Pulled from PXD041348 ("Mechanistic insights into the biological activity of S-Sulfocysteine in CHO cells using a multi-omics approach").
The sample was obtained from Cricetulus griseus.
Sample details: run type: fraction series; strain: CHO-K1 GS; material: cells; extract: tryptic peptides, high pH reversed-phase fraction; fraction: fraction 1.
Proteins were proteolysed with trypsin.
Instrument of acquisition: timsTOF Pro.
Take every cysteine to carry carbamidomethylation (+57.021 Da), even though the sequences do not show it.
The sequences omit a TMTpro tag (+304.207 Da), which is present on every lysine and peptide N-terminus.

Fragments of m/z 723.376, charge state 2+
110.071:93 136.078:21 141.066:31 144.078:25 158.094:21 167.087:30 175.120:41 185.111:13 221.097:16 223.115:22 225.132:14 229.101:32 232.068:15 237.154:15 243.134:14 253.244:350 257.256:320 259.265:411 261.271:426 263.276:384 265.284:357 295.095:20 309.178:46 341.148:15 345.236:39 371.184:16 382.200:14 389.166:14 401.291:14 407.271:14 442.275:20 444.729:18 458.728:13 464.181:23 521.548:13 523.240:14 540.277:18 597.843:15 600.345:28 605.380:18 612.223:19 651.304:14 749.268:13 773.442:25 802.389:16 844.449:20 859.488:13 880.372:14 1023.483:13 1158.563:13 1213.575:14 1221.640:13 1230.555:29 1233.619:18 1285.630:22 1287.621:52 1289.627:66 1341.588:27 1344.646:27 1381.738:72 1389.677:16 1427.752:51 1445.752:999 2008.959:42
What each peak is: 175.120 -> y1 +R; 401.291 -> y3 +IL; 844.449 -> y7; 442.275 -> b1 +H; 802.389 -> b4 +CAE; 523.240 -> b6++ +NE; 1158.563 -> b7 +I; 158.094 -> y1-NH3; 1445.752 -> p; 110.071 -> imm. H
Sequence: HCAENEILR - 90%
PTMs: only the fixed ones
Calculated mass: 1444.7417 Da
Bonds covered: 6 of 8
Residues whose order the peaks leave open: A3-E4, N5-E6